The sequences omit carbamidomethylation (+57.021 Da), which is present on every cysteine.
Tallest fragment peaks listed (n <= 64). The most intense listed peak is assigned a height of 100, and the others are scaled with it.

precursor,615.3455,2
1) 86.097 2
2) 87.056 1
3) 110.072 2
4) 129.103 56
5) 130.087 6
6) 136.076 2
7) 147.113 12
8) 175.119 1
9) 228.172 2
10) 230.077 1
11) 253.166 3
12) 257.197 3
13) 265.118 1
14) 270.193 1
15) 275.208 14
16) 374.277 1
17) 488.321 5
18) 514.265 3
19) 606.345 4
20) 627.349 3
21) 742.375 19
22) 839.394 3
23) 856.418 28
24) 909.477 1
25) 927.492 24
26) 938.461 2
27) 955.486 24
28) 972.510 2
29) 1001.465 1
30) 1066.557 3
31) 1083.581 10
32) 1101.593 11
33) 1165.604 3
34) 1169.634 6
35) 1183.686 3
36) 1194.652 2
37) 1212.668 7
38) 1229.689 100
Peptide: LRS(fo)EIDNVKK
Match probability: 85%
Close rivals: another sequence or form (confidence 15%)
Mods: formylation on S3 | Chemical formula: C52H92N16O18 | Theoretical neutral mass: 1228.6776 Da | Precursor mass error: -0.9 ppm | Organism: Homo sapiens
Peak annotations: 86.097: imm(L/I), 87.056: imm(N), 129.103: y1-H2O, 130.087: y1-NH3, 147.113: y1, 253.166: b2-NH3, 257.197: y2-H2O, 270.193: b2, 275.208: y2, 374.277: y3, 488.321: y4, 514.265: b4, 606.345: p-H2O 2+, 627.349: b5, 742.375: b6, 839.394: b7-NH3, 856.418: b7, 927.492: a8, 938.461: b8-NH3, 955.486: b8, 1066.557: b9-NH3, 1083.581: b9, 1229.689: p

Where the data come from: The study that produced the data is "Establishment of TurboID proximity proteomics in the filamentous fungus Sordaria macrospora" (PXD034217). Biological source: Sordaria macrospora. Sample conditions: material: mycelium; medium: Sordaria Westergaard's medium with 50 nM biotin and 40 mg/L arginine; time: 4 days growth; treatment: biotin boost 10 µM, 30 min; extract: biotin affinity purification (Strep-Tactin). Digestion enzyme: trypsin. These spectra were measured on Q Exactive HF. Charge deconvolution was applied to those fragments whose charge was readable.